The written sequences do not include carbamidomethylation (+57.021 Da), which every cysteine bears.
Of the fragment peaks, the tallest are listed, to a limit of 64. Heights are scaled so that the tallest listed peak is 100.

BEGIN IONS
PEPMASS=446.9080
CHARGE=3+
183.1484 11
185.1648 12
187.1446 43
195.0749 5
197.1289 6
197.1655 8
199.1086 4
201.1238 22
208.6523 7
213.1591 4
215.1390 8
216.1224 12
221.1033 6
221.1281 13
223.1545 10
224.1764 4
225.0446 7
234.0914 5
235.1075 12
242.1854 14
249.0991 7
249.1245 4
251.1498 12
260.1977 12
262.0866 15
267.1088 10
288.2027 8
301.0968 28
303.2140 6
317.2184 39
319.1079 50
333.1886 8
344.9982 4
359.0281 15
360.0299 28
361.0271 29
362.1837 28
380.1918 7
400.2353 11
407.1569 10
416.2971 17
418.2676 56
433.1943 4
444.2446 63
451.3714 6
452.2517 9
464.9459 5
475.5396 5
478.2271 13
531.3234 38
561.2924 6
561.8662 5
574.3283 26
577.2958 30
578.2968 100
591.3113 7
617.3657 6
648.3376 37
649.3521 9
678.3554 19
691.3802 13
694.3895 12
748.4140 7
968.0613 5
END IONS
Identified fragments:
260.1977 y2 +LK
317.2184 y3 +G
418.2676 y4 +T
578.2968 y5 +C
691.3802 y6 +L
748.4140 y7 +G
242.1854 b2 +KL
444.2446 b4 +SD
591.3113 b5 +F
648.3376 b6 +G
201.1238 y4-NH3(2+)
224.1764 b2-H2O
301.0968 int(CTG-H2O)
319.1079 int(CTG)
407.1569 int(SDFG)
Interpretation: KLSDFGLCTGLK
Conf.: 0.99
Runners-up: none
Modifications: only the fixed ones
Intensity explained: 44%
Cleavage: one end was not made by the enzyme
Stretches of unproven order: K1-L2, S3-D4, L11-K12

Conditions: The sample material stems from Homo sapiens. Experimental condition: strain: SupT1; material: Flag immunoprecipitate from cell lysate. Digestion of the proteins employed trypsin. The mass spectrometer was Q Exactive. Charge deconvolution was applied to those fragments whose charge was readable.